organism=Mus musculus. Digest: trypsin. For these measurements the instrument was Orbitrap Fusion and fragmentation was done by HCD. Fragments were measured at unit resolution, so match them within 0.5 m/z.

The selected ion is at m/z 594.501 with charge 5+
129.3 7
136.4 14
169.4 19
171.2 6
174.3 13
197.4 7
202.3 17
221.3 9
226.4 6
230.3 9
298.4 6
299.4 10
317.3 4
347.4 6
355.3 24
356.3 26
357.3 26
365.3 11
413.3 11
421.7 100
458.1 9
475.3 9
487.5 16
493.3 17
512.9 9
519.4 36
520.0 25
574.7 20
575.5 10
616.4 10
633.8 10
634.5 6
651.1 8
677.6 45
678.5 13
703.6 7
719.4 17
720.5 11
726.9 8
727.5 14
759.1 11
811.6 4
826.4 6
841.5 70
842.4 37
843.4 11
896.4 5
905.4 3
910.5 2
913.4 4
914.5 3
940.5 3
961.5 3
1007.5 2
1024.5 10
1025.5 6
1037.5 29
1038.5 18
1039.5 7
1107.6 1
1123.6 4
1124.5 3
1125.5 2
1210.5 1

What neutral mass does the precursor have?
That works out to 2967.469 Da: (m/z − 1.00728) × 5.

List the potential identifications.
NSYGAPAEDIKQNQVSTQPVPQEPSRK (99%)

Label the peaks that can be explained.
ion	m/z
y(1)-H2O	129.3
Y immonium	136.4
a(2)	174.3
b(2)	202.3
b(3)-H2O	347.4
b(3)	365.3
y(7)++	421.7
b(5)-H2O	475.3
y(4)	487.5
b(5)	493.3
y(9)++	519.4
y(5)	616.4
y(12)++	677.6
b(14)++	759.1
y(22)+++	826.4
y(7)	841.5
y(7) 13C	842.4
b(9)	905.4
y(8)	940.5
y(9)	1037.5
y(9) 13C	1038.5

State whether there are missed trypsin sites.
2; cleavage was missed after K11 and R26.